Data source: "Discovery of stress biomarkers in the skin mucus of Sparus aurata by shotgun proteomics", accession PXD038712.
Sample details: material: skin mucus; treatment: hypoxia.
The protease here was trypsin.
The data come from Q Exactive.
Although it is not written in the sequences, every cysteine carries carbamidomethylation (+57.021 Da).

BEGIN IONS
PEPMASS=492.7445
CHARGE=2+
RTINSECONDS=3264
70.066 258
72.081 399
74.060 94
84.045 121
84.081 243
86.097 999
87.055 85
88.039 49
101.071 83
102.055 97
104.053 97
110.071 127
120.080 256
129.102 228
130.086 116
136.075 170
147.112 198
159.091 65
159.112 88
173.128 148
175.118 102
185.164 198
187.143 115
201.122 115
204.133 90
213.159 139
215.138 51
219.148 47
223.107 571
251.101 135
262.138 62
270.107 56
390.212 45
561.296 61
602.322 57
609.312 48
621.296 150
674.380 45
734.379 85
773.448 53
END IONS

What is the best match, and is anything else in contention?
SYISGSWGK
Assignment confidence: 0.99

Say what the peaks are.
{"Imm-K-17": 84.081, "Imm-L/I": 86.097, "y1-18": 129.102, "y1-17": 130.086, "Imm-Y": 136.075, "y1": 147.112, "Imm-W": 159.091, "internal-IS-28": 173.128, "internal-IS": 201.122, "y2": 204.133, "a2": 223.107, "b2": 251.101, "y3": 390.212, "y6": 621.296, "y7": 734.379}

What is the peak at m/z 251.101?
m/z 251.101: b2, the first 2 residues (SY), charge 1+.

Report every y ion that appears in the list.
y1, y2, y3, y6 and y7.

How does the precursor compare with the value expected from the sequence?
Error in ppm: +3.2 (calculated m/z 492.7429).

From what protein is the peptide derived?
Olfactomedin-like (LOC115586035, A0A671WGU0), residues 211 to 219.